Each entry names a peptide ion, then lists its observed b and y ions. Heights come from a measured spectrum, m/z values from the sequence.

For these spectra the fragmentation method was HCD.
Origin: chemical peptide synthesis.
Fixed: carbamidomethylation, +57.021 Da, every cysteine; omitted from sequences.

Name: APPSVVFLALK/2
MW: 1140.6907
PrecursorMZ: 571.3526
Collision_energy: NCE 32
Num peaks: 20
147.113 7 y1
169.097 48 b2
260.197 4 y2
266.150 6 b3
331.234 4 y3
353.182 2 b4
444.318 5 y4
452.250 1 b5
487.308 24 y9^2+
535.834 94 y10^2+
551.319 1 b6
591.386 9 y5
690.455 10 y6
789.523 6 y7
811.471 4 b8
876.555 13 y8
882.508 1 b9
973.608 100 y9
995.592 1 b10
1070.661 1 y10

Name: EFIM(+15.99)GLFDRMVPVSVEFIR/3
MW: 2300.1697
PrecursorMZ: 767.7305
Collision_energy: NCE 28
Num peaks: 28
175.119 3 y1
277.118 15 b2
390.202 4 b3
435.271 2 y3
473.771 39 y8^2+
523.306 1 y9^2+
537.238 1 b4
563.273 13 b9^2+
564.314 3 y4
594.259 1 b5
628.794 7 b10^2+
663.382 5 y5
666.876 4 y11^2+
678.328 4 b11^2+
707.343 1 b6
724.390 5 y12^2+
750.414 27 y6
797.924 15 y13^2+
849.483 9 y7
854.466 4 y14^2+
882.977 34 y15^2+
946.536 100 y8
956.495 33 y16^2+
1013.037 14 y17^2+
1045.604 2 y9
1125.540 2 b9
1256.580 4 b10
1355.649 8 b11

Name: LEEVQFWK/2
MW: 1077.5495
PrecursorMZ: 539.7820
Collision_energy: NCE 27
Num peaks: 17
147.113 7 y1
243.134 58 b2
304.663 1 y4^2+
333.192 12 y2
354.197 1 y5^2+
372.177 14 b3
418.719 1 y6^2+
471.245 3 b4
480.261 15 y3
483.240 1 y7^2+
599.304 1 b5
608.319 16 y4
707.388 22 y5
746.372 1 b6
836.430 100 y6
932.451 1 b7
965.473 37 y7

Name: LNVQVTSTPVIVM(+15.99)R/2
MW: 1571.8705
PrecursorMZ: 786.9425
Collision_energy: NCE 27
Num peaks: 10
228.134 88 b2
327.203 36 b3
455.261 29 b4
554.330 25 b5
730.428 60 y6
831.476 54 y7
918.508 48 y8
1019.555 100 y9
1118.624 36 y10
1246.682 34 y11

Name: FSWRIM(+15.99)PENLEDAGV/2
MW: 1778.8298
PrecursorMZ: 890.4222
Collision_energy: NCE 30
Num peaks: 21
118.086 7 y1
175.108 20 y2
235.108 4 b2
246.145 7 y3
361.172 6 y4
490.214 4 y5
532.255 3 b8^2+
577.288 14 b4
589.277 21 b9^2+
645.819 31 b10^2+
690.372 13 b5
710.340 9 b11^2+
767.853 9 b12^2+
803.372 8 b13^2+
837.408 100 b6
943.437 13 y9
1063.503 16 b8
1177.546 19 b9
1290.630 12 b10
1419.673 10 b11
1534.699 9 b12